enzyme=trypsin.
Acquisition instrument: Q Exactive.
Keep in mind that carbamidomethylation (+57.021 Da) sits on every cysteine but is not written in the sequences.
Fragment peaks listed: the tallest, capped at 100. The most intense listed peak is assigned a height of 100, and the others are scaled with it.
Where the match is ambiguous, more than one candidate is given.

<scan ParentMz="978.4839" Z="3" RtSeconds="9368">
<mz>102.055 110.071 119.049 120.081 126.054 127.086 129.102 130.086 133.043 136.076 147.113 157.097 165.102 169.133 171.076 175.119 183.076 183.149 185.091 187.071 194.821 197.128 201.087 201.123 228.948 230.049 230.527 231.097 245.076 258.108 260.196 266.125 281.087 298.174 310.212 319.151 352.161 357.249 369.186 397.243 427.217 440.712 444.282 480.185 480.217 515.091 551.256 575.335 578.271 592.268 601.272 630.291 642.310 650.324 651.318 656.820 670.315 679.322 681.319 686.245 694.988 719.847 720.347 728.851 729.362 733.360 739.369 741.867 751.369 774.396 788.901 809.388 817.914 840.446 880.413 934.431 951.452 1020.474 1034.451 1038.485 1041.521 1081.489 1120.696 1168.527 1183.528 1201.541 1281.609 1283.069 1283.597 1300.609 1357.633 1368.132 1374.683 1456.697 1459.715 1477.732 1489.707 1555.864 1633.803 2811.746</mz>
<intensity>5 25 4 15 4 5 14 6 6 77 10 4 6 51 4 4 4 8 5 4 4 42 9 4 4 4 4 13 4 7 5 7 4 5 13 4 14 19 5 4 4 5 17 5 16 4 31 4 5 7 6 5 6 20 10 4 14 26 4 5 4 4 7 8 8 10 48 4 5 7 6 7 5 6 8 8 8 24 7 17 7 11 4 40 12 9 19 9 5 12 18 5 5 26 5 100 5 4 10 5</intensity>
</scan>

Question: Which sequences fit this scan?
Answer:
- VDHQAVTEASYVGVPVISFCNTDSPLK (firm)

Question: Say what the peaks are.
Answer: 102.055 is E immonium | 110.071 is H immonium | 120.081 is F immonium | 129.102 is y1-H2O | 130.086 is y1-NH3 | 133.043 is C(cam) immonium | 136.076 is Y immonium | 147.113 is y1 | 157.097 is int(VG) | 169.133 is int(VP-CO) | 183.076 is int(EA-H2O) | 185.091 is int(SP) | 197.128 is int(VP) | 201.087 is int(EA) | 201.123 is int(VT) | 231.097 is int(TE) | 260.196 is y2 | 266.125 is int(HQ) | 298.174 is int(SPL) | 310.212 is int(PVI) | 352.161 is b3 | 357.249 is y3 | 397.243 is int(PVIS) | 440.712 is b8²⁺ | 444.282 is y4 | 480.217 is b4 | 551.256 is b5 | 592.268 is b11-H2O²⁺ | 601.272 is b11²⁺ | 650.324 is b6 | 670.315 is b13-H2O²⁺ | 679.322 is b13²⁺ | 719.847 is b14-H2O²⁺ | 720.347 is b14-NH3²⁺ | 728.851 is b14²⁺ | 733.360 is b7-H2O | 739.369 is y13²⁺ | 751.369 is b7 | 774.396 is y7 | 788.901 is y14²⁺ | 817.914 is b16-H2O²⁺ | 880.413 is b8 | 934.431 is y8 | 951.452 is b9 | 1020.474 is b10-H2O | 1038.485 is b10 | 1081.489 is y9 | 1168.527 is y10 | 1183.528 is b11-H2O | 1201.541 is b11 | 1281.609 is y11 | 1283.597 is b12-NH3 | 1300.609 is b12 | 1357.633 is b13 | 1456.697 is b14 | 1459.715 is y13-H2O | 1477.732 is y13 | 1633.803 is y15

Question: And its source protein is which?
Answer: Small ribosomal subunit protein uS2 (Bm1_41245, A8Q2H5), residues 129 to 155; the same sequence is also encoded elsewhere (other genes: 1).